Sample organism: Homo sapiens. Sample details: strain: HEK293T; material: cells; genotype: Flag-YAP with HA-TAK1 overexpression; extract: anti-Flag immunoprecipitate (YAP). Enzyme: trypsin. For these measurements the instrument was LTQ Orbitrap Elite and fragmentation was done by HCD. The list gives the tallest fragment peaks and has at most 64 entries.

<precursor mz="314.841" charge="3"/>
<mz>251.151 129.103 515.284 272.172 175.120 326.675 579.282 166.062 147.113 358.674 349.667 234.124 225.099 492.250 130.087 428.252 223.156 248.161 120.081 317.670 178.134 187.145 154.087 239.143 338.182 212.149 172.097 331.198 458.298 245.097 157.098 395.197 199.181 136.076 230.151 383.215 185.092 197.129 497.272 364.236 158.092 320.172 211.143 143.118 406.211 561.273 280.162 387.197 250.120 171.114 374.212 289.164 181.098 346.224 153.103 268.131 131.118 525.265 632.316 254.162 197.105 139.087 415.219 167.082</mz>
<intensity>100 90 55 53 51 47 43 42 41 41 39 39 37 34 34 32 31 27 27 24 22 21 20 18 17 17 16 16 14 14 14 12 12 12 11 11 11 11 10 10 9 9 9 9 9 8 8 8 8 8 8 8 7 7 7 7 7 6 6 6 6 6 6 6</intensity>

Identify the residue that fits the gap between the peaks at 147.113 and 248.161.
The gap is 101.048, which matches threonine (T), residue mass 101.048.

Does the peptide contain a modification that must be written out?
Yes, the peptide is modified: oxidation on M6.

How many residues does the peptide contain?
8 residues.

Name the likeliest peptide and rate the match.
LLHSPM(ox)TK
Conf.: 0.99

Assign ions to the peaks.
129.103 (y1-H2O), 130.087 (y1-NH3), 147.113 (y1), 199.181 (a2), 230.151 (y2-H2O), 248.161 (y2), 320.172 (internal LHS-H2O), 326.675 (y6-CH4SO++), 331.198 (y3-CH4SO), 338.182 (internal LHS), 346.224 (b3-H2O), 349.667 (y6-H2O++), 358.674 (y6++), 364.236 (b3), 383.215 (y7-CH4SO++), 395.197 (y3), 406.211 (y7-H2O++), 415.219 (y7++), 428.252 (y4-CH4SO), 492.250 (y4), 515.284 (y5-CH4SO), 561.273 (y5-H2O), 579.282 (y5)